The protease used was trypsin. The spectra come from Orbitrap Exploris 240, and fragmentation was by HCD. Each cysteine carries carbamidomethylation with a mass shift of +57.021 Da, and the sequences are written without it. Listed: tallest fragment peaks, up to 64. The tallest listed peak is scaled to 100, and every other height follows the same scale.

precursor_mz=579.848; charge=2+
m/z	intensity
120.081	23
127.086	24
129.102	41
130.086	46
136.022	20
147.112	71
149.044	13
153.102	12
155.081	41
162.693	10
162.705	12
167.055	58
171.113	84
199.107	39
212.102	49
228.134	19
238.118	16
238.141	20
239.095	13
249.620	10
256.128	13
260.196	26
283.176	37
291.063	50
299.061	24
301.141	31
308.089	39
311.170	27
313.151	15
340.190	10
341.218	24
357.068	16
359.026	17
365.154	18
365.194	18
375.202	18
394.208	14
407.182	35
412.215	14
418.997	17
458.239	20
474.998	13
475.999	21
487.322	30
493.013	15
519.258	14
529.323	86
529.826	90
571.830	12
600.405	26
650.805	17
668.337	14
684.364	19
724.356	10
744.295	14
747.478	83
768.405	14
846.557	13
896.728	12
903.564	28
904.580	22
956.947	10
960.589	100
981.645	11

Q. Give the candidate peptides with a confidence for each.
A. TPGGVFLNLLK (almost certain)

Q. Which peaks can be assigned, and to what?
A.
120.081 → Imm-F
127.086 → int PG-CO
129.102 → y1-H2O
130.086 → y1-NH3
147.112 → y1
155.081 → int PG
171.113 → a2
199.107 → b2
212.102 → int PGG
228.134 → a3
238.118 → b3-H2O
256.128 → b3
260.196 → y2
311.170 → int PGGV
313.151 → b4
341.218 → int LNL
375.202 → int FLN
394.208 → b5-H2O
412.215 → b5
458.239 → int PGGVF
487.322 → y4
529.323 → y10²⁺
529.826 → y10²⁺ iso1
600.405 → y5
747.478 → y6
768.405 → b8-H2O
903.564 → y8
960.589 → y9

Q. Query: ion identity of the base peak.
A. The ion at m/z 960.589 is y9, corresponding to the last 9 residues (GGVFLNLLK), charge 1+.